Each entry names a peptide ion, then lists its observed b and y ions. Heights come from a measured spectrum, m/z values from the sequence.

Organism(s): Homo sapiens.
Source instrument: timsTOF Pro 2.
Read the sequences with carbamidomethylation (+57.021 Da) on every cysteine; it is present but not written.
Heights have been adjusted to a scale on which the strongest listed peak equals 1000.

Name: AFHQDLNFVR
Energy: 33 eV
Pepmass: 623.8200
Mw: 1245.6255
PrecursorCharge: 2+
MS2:
(356.1717 1000) [b3]
(535.2987 306) [y4]
(648.3828 139) [y5]
(763.4097 139) [y6]
(891.4683 361) [y7]
(1028.5272 292) [y8]

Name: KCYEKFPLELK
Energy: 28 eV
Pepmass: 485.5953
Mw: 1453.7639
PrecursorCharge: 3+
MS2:
(260.1969 360) [y2]
(300.1918 410) [y5(2+)]
(389.2395 266) [y3]
(477.2311 360) [b7(2+)]
(502.3235 173) [y4]
(581.2388 1000) [b4]
(599.3763 475) [y5]
(709.3338 396) [b5]
(746.4447 259) [y6]
(856.4022 194) [b6]
(1003.5823 86) [y8]

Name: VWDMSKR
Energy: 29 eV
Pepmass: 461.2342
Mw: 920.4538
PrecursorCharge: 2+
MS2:
(286.1550 223) [b2]
(303.2139 47) [y2]
(390.2459 375) [y3]
(401.1819 133) [b3]
(521.2864 1000) [y4]
(636.3134 938) [y5]
(822.3927 234) [y6]

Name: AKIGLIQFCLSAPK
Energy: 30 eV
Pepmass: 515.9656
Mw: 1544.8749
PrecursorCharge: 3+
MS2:
(244.1656 286) [y2]
(313.2234 357) [b3]
(402.2347 686) [y4]
(483.3289 171) [b5]
(515.3188 314) [y5]
(596.4130 1000) [b6]
(675.3494 929) [y6]
(724.4716 628) [b7]
(822.4178 643) [y7]
(950.4764 657) [y8]
(1231.6868 214) [b11]

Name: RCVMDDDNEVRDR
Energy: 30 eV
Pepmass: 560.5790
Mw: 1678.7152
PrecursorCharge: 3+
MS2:
(273.1613 408) [y4(2+)]
(290.1459 57) [y2]
(317.1390 333) [b2]
(337.6826 224) [y5(2+)]
(394.7041 1000) [y6(2+)]
(416.2075 546) [b3]
(452.2176 667) [y7(2+)]
(509.7310 707) [y8(2+)]
(545.3154 586) [y4]
(547.2479 63) [b4]
(567.2445 253) [y9(2+)]
(568.2108 167) [b9(2+)]
(632.7648 276) [y10(2+)]
(662.2749 644) [b5]
(682.2990 121) [y11(2+)]
(695.7955 345) [b11(2+)]
(753.3090 374) [b12(2+)]
(762.3143 351) [y12(2+)]
(777.3018 322) [b6]
(892.3287 678) [b7]
(1006.3717 132) [b8]